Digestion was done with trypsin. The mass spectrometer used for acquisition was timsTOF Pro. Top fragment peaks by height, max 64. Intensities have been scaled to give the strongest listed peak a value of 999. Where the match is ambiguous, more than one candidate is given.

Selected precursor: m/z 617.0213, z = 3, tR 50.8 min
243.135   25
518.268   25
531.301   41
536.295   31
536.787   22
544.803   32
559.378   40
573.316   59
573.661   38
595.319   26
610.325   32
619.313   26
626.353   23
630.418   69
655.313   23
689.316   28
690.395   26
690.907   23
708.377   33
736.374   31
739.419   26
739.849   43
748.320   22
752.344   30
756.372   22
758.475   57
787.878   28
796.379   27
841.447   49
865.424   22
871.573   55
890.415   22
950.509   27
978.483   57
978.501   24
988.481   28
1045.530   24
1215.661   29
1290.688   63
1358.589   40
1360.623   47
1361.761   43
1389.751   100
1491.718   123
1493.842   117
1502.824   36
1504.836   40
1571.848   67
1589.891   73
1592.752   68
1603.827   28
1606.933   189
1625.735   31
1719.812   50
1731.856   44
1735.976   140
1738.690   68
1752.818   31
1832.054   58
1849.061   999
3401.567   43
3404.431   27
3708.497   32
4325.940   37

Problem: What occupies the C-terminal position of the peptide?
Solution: The residue is lysine (K).

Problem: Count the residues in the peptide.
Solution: 16 residues long.

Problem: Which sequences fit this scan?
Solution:
1. LEINKQDHLQAVLSLK, probability 99%

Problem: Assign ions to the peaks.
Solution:
243.14	b2+
559.38	y5+
610.33	b10++
626.35	y11++
630.42	y6+
690.40	y12++
758.48	y7+
841.45	b7+
871.57	y8+
950.51	a8+
978.50	b8+
1290.69	b11+
1361.76	a12+
1389.75	b12+
1493.84	y13+
1502.82	b13+
1571.85	b14-H2O+
1589.89	b14+
1606.93	y14+
1735.98	y15+
1849.06	precursor+

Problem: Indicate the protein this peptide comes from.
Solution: Aspartyl aminopeptidase (EDS130_LOCUS3704, A0A813T6X6, Adineta ricciae), residues 172 to 187; number of other genes with the same peptide: 1.